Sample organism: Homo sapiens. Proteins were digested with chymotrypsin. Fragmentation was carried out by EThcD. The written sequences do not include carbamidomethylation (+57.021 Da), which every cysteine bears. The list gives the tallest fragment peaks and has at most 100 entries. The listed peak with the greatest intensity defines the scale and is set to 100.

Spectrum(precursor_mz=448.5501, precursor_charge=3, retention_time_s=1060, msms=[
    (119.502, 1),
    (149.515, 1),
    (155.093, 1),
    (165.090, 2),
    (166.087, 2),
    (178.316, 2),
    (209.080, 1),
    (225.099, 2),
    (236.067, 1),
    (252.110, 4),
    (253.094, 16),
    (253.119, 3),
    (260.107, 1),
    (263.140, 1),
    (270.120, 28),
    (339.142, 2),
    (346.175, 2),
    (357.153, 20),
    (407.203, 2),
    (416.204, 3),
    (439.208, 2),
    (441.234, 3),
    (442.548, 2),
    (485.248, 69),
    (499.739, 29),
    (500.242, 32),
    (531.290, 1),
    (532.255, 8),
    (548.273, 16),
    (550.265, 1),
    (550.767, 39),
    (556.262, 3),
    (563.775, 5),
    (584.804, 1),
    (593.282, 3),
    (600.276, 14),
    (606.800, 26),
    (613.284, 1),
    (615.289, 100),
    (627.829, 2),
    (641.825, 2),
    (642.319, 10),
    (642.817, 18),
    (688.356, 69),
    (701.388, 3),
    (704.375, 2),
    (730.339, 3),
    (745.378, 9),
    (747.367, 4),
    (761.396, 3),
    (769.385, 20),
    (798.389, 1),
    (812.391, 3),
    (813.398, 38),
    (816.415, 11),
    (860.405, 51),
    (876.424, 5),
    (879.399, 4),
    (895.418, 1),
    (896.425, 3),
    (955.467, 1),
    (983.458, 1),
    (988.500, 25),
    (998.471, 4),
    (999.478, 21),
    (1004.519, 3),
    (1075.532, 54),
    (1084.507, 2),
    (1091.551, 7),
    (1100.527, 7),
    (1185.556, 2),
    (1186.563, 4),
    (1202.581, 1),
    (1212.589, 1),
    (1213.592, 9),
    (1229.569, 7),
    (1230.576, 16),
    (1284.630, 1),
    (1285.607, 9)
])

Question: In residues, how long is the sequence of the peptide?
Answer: The peptide is 11 residues long.

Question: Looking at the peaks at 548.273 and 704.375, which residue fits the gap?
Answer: It works out to 156.102, which fits arginine (R) (residue mass 156.101).

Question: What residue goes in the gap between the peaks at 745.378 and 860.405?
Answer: Spacing 115.027 -> aspartate (D), residue mass 115.027.

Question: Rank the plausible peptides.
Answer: DHSKDGRWTEL
Assignment confidence: confident, 99%

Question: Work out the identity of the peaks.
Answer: 225.10 is a2; 253.09 is b2; 270.12 is c2; 346.18 is z3; 357.15 is c3; 407.20 is c7^2; 442.55 is parent-H2O^3; 485.25 is c4; 500.24 is c8^2; 532.26 is z4; 548.27 is y4; 550.77 is c9^2; 600.28 is c5; 606.80 is z10^2; 615.29 is c10^2; 688.36 is z5; 704.38 is y5; 745.38 is z6; 761.40 is y6; 812.39 is c7-H; 813.40 is c7; 860.41 is z7; 876.42 is y7; 988.50 is z8; 998.47 is c8-H; 999.48 is c8; 1004.52 is y8; 1075.53 is z9; 1091.55 is y9; 1100.53 is c9; 1212.59 is z10; 1213.59 is z10+H; 1229.57 is c10

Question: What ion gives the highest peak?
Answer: That's c10^2 at m/z 615.289, in other words the first 10 residues (DHSKDGRWTE), charge 2+.

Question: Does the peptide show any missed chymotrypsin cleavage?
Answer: 1, C-terminal to W8.